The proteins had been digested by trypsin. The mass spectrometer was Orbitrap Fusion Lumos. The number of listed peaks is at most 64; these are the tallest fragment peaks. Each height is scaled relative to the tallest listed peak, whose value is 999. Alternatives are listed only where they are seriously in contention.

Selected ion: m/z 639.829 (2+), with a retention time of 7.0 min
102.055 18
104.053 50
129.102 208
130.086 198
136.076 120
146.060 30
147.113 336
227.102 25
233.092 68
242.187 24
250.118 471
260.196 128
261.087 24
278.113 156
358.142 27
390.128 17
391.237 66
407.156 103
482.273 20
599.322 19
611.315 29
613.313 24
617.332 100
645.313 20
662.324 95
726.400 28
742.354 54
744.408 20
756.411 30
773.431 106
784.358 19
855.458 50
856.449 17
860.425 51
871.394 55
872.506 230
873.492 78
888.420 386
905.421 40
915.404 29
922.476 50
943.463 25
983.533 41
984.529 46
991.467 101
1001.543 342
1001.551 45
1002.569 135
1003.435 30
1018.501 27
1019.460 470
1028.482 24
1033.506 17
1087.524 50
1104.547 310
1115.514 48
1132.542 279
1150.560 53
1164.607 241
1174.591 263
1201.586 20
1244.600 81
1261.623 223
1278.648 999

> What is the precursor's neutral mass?
Neutral mass: 1277.643 Da; formula: (m/z − 1.00728) × 2.

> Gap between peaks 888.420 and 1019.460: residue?
The spacing of 131.040 matches methionine (M), whose residue mass is 131.040.

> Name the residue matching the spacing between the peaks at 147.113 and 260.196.
With a residue mass of 113.084, leucine or isoleucine (L/I) matches the gap of 113.083.

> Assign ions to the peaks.
precursor (1278.65); a(2) (250.12); b(8) (1019.46); b(7) (888.42); y(8) (1001.54); y(1) (147.11); a(9) (1104.55); b(9) (1132.54); y(9) (1164.61); y(7) (872.51); y(1)-H2O (129.10); y(1)-NH3 (130.09); b(2) (278.11); y(2) (260.20); imm Y (136.08); y(6) (773.43); b(3) (407.16); a(8) (991.47); y(5) (617.33); b(5) (662.32); y(3) (391.24); b(7)-NH3 (871.39); b(6)-NH3 (742.35); a(7) (860.43); imm M (104.05); b(9)-NH3 (1115.51); y(8)-H2O isotope (984.53); y(8)-H2O (983.53); y(6)-NH3 (756.41); internal PEM (358.14); internal PE (227.10); b(2)-NH3 (261.09); y(2)-H2O (242.19); internal EVRP (482.27); y(5)-H2O (599.32); imm E (102.06); b(3)-NH3 (390.13)

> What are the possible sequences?
NYEVRPEMLK
Probability: 99%
Competing matches: none

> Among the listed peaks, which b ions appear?
b2, b3, b5, b7, b8 and b9.

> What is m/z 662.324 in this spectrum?
The ion at m/z 662.324 is b(5), corresponding to the first 5 residues (NYEVR), charge 1+.

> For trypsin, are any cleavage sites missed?
None present.

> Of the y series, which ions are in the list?
y1, y2, y3, y5, y6, y7, y8 and y9.